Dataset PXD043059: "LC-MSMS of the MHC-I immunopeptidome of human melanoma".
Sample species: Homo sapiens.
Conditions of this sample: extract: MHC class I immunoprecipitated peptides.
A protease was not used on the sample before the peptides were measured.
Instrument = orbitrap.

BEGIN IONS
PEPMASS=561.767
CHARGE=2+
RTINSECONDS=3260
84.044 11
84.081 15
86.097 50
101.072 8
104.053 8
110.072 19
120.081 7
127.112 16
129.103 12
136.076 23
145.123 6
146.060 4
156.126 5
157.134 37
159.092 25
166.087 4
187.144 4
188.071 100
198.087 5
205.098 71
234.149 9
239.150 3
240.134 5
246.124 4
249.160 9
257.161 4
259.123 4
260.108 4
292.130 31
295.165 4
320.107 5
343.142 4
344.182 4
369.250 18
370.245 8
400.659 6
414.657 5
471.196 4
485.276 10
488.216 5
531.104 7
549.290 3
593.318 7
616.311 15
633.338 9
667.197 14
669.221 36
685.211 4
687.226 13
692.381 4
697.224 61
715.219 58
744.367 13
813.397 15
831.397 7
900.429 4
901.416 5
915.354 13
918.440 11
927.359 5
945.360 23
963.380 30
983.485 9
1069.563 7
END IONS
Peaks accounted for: {"y_1 +W": 205.098, "y_2 +S": 292.130, "b_2 +KQ": 257.161, "b_3 +L": 370.245, "b_4 +D": 485.276, "b_5 +M": 616.311, "b_6 +Q": 744.367, "b_7 +S": 831.397, "b_8 +S": 918.440, "b_2-H2O": 239.150, "b_2-NH3": 240.134, "b_7-H2O": 813.397, "b_8-H2O": 900.429, "b_8-NH3": 901.416, "internal-QLDM": 488.216, "immonium Q-NH3": 84.044, "immonium K-NH3": 84.081, "immonium L/I": 86.097, "immonium Q": 101.072, "immonium M": 104.053, "immonium W": 159.092}
Match: KQLDMQSSW (confidence 0.99)
Chemical formula: C48H75N13O16S; Matched intensity: 34%; Bonds covered: 7 of 8; Protein match: Zinc finger CCCH domain-containing protein 14 (ZC3H14, Q6PJT7); Neutral mass: 1121.519 Da; Order taken from the database: K1-Q2